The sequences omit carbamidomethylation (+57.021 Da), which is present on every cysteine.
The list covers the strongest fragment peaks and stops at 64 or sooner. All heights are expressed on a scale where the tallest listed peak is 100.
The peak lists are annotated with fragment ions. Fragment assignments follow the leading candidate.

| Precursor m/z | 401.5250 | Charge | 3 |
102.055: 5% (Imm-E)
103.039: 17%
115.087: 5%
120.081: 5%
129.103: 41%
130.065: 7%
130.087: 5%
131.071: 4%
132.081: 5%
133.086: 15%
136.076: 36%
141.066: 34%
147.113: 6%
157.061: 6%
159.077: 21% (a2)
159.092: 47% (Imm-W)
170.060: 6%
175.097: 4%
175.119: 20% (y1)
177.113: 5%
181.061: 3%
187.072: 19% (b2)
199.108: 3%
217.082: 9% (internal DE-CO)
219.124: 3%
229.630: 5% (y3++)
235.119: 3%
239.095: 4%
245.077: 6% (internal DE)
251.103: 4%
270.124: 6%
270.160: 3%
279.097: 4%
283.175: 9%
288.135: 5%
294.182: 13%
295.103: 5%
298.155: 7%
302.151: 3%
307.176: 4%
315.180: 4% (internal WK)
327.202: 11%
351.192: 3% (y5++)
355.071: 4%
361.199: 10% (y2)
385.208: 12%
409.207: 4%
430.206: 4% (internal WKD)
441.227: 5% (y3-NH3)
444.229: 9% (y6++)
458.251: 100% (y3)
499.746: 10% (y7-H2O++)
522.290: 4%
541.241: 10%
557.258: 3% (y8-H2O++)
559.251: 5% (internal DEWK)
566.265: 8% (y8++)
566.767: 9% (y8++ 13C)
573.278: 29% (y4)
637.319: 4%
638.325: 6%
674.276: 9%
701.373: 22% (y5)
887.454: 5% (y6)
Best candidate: ADEWKDPWR
Certainty: 0.99
Modified residues: none; Formula: C55H75N15O16; Precursor error: +1.3 ppm; Matched intensity: 51%; Cleavages seen: 8 of 8; Species: Homo sapiens; Measured neutral mass: 1201.553 Da

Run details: The sample was prepared from Homo sapiens. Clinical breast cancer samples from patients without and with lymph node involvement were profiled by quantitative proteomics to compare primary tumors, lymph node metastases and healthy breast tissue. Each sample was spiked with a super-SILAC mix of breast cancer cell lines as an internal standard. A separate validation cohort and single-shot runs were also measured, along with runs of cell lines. Experimental condition: strain: MCF7; material: cell line. Digested with trypsin. How were the ions fragmented? By HCD.